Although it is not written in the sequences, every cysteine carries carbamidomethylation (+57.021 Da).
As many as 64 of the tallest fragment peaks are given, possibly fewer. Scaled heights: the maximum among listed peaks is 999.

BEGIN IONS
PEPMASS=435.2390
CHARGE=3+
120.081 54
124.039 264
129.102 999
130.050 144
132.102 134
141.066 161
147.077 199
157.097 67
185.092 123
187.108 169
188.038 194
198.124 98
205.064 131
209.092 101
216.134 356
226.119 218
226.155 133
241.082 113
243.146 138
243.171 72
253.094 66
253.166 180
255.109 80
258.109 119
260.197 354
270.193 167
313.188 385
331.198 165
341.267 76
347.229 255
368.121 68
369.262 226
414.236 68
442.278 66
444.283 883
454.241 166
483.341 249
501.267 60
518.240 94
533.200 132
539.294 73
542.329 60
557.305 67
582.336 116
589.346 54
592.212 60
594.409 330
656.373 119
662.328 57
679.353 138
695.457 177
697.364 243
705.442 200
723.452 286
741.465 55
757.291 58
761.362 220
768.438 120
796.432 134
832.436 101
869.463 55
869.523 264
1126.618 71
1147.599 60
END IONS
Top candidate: GM(ox)NKAKDVPSKL [0.99]
Modified residues: oxidation on M2 | Formula: C55H98N16O18S | Theoretical neutral mass: 1302.6966 Da | Precursor error: -1.1 ppm | Intensity explained: 28% | Backbone bonds with an ion: 7 of 11 | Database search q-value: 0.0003 | Source protein: Probable 3-ketoacyl-CoA thiolase (hadb-1, P34255) | Species: Caenorhabditis elegans | Residues whose order the peaks leave open: G1-M2, N3-A5, K6-D7
Peak annotations: 132.102 y1, 141.066 b2-CH4SO, 205.064 b2, 243.171 y2-NH3, 255.109 b3-CH4SO, 260.197 y2, 347.229 y3, 444.283 y4, 454.241 b5-CH4SO, 518.240 b5, 582.336 b6-CH4SO, 697.364 b7-CH4SO, 761.362 b7, 796.432 b8-CH4SO

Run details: The sample comes from Caenorhabditis elegans. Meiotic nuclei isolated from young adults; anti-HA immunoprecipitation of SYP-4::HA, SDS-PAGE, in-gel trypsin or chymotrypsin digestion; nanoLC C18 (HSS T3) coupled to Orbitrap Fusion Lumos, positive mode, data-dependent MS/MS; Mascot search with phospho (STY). Peptides were produced with chymotrypsin as the protease.